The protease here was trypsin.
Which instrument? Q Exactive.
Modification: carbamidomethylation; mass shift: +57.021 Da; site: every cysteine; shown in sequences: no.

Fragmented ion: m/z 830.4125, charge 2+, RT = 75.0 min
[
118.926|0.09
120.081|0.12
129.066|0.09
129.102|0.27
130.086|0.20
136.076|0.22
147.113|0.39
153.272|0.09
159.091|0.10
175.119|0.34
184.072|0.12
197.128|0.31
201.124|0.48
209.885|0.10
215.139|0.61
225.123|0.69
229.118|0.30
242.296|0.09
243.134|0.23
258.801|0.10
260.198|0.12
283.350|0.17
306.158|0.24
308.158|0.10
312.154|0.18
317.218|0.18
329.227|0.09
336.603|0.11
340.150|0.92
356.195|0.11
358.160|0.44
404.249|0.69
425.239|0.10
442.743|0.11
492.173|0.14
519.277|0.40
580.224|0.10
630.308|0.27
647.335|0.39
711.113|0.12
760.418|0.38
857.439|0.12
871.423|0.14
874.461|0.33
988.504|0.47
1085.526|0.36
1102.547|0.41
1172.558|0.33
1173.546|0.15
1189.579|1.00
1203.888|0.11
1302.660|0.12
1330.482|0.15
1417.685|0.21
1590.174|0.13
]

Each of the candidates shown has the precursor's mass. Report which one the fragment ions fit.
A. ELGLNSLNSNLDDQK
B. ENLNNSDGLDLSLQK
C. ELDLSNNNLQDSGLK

C, which is ELDLSNNNLQDSGLK. Matches (b and y ions) = 3 for A, 1 for B and 15 for C.

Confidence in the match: 98%
Fragment matches:
y1-H2O: 129.102
y1-NH3: 130.086
y1: 147.113
LS internal: 201.124
a2: 215.139
b2-H2O: 225.123
LD internal: 229.118
b2: 243.134
y2: 260.198
y3: 317.218
b3-H2O: 340.150
b3: 358.160
y4: 404.249
y5: 519.277
y6-NH3: 630.308
y6: 647.335
y7: 760.418
y8-NH3: 857.439
y8: 874.461
y9: 988.504
y10-NH3: 1085.526
y10: 1102.547
y11-NH3: 1172.558
y11: 1189.579
y12: 1302.660
y13: 1417.685